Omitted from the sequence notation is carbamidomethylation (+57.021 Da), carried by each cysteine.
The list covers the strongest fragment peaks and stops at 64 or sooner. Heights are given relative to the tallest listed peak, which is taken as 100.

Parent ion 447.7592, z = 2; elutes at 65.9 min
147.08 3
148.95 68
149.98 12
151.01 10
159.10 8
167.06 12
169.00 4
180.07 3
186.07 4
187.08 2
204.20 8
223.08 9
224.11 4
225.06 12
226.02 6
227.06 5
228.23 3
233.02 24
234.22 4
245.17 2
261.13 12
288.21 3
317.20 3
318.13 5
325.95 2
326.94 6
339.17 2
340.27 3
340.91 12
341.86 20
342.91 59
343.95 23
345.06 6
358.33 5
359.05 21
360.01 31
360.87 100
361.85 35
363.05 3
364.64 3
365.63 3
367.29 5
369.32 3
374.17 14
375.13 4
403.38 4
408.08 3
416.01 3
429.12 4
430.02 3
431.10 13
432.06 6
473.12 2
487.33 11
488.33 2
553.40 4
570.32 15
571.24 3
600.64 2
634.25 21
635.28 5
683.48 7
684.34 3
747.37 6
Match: FLM(+15.99)IGLGK
Posterior probability: 0.90
Error: -0.7 ppm
Intensity explained: 17%
Bonds covered: 7 of 7
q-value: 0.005
Species: Filifactor alocis
Fragment annotation: y(1) (147.08), y(2)-H2O (186.07), y(2) (204.20), a(2) (233.02), b(2) (261.13), y(3) (317.20), y(4) (374.17), y(4) 13C (375.13), b(3) (408.08), y(5) (487.33), y(5) 13C (488.33), y(6) (634.25), y(6) 13C (635.28), y(7) (747.37)

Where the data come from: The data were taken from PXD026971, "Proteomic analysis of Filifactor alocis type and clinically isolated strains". Sample: Filifactor alocis. Plate-grown cells (FAA, anaerobic, 3 days) suspended in PBS, digested with PreOmics iST kit; nano-LC C18 (EASY-Spray) 110 min gradient, Orbitrap Fusion DDA, HCD ion trap MS/MS; pooled reference sample for Progenesis label-free quantification. Experimental condition: material: cells; medium: fastidious anaerobe agar; time: 3 days; extract: tryptic digest (PreOmics iST). enzyme=trypsin. Recorded with HCD fragmentation (instrument: Orbitrap Fusion). Fragment m/z values are accurate only to about 0.5.